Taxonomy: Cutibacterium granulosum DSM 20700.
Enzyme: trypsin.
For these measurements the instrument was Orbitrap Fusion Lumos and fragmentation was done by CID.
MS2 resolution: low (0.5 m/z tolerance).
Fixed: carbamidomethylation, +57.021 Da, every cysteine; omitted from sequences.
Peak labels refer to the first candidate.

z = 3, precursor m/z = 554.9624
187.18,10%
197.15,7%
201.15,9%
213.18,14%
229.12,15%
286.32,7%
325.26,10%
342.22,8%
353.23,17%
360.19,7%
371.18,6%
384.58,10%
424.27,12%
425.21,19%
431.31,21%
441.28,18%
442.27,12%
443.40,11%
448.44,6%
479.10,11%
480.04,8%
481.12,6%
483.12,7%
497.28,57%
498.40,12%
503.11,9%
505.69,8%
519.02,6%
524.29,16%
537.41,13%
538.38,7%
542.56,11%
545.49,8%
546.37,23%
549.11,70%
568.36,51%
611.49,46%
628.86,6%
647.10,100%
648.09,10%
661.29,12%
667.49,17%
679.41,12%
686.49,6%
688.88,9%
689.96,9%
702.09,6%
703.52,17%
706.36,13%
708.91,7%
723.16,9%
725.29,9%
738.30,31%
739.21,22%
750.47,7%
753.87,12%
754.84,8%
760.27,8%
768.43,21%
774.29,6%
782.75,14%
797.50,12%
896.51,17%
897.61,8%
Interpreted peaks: b4-H2O at 353.23, b4 at 371.18, b5-H2O at 424.27, y4-H2O at 497.28, y4-H2O 13C at 498.40, y9++ or y14+++ at 503.11, b11-H2O++ at 537.41, b11++ at 546.37, p-H2O+++ at 549.11, y11++ at 611.49, y12++ at 647.10, y13++ at 703.52, y14++ at 753.87, y15++ at 782.75
Assignment: VGTIAGCMVSDGVIKR - very high
Mods: only the fixed ones
Elemental formula: C69H123N21O22S2
Monoisotopic mass: 1661.8593 Da
Error: +3.6 ppm
Explained intensity: 41%
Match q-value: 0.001
Organism: Cutibacterium granulosum
Measured neutral mass: 1661.865 Da
Order not fixed by the main ion series: G6-D11, G12-R16